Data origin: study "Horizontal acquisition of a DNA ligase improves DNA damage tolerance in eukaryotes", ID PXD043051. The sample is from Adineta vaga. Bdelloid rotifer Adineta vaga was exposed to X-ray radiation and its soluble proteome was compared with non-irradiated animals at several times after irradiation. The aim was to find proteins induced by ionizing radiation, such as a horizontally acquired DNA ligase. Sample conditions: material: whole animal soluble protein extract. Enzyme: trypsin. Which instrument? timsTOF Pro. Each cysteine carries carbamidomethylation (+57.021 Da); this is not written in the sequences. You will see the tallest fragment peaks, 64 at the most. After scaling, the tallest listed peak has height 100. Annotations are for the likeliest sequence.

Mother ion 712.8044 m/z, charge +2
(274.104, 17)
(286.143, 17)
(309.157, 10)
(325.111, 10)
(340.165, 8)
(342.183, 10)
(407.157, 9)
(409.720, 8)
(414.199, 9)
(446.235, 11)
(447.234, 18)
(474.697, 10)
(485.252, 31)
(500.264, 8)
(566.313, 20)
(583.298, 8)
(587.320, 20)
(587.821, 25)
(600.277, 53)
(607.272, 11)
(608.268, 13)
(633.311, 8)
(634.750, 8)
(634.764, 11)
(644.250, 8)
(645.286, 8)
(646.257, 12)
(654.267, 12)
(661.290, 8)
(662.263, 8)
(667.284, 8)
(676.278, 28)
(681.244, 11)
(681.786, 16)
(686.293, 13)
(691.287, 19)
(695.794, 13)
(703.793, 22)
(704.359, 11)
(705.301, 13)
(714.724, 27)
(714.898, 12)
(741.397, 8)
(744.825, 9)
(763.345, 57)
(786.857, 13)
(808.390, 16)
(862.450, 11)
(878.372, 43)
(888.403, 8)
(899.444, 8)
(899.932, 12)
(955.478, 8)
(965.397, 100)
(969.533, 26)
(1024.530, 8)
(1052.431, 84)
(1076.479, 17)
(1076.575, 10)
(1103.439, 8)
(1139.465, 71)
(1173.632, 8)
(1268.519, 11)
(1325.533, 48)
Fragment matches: 485.252 = y3 +FYR, 600.277 = y4 +D, 763.345 = y5 +Y, 878.372 = y6 +D, 965.397 = y7 +S, 1052.431 = y8 +S, 1139.465 = y9 +S, 1268.519 = y10 +E, 634.764 = y10(2+), 1325.533 = y11 +G, 286.143 = b3 +VGE, 662.263 = b7, 474.697 = y7-17(2+), 654.267 = y11-18(2+), 644.250 = b7-18, 703.793 = parent-18(2+), 274.104 = int(GES)
Leading candidate: VGESSSDYDFYR (prob. 0.99)
PTMs: none
Elemental formula: C62H85N15O24
Theoretical neutral mass: 1423.5892 Da
Mass error: +3.5 ppm
Matched intensity: 51%
Bonds covered: 9 of 11
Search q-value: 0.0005
Stretches of unproven order: F10-R12